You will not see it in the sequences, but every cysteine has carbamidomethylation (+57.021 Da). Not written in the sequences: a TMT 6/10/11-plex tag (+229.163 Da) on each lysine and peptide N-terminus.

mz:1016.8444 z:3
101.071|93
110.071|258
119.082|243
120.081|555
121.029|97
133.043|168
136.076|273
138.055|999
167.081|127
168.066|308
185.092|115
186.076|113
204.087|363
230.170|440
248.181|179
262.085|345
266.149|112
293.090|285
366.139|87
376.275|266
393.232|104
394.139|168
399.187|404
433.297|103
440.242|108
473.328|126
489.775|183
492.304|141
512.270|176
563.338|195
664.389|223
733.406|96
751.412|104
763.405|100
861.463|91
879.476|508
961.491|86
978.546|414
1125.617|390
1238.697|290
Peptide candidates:
- YVATSQVFLPSVDIIQGSDEYITCN (prob. 0.90)
Modifications: only the fixed ones
Theoretical neutral mass: 3047.5001 Da
Precursor error: +3.7 ppm
Backbone bonds with an ion: 11 of 24
Specificity: one end was not made by the enzyme
Order taken from the database: P10-I22, C24-N25
Assigned peaks: 101.071 = imm Q | 120.081 = imm F | 133.043 = imm C(cam) | 136.076 = imm Y | 167.081 = int PS-H2O | 185.092 = int PS | 230.170 = intact tag | 262.085 = int TC | 293.090 = y2 | 393.232 = b1 | 394.139 = y3 | 399.187 = int PSVD | 492.304 = b2 | 512.270 = int PSVDI | 563.338 = b3 | 664.389 = b4 | 733.406 = b5-H2O | 751.412 = b5 | 861.463 = b6-H2O | 879.476 = b6 | 978.546 = b7 | 1125.617 = b8 | 1238.697 = b9

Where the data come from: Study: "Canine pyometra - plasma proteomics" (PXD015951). Sample organism: Canis lupus familiaris. Conditions of this sample: material: blood plasma. Digestion of the proteins employed trypsin. Measurements were performed with Q Exactive Plus as the instrument.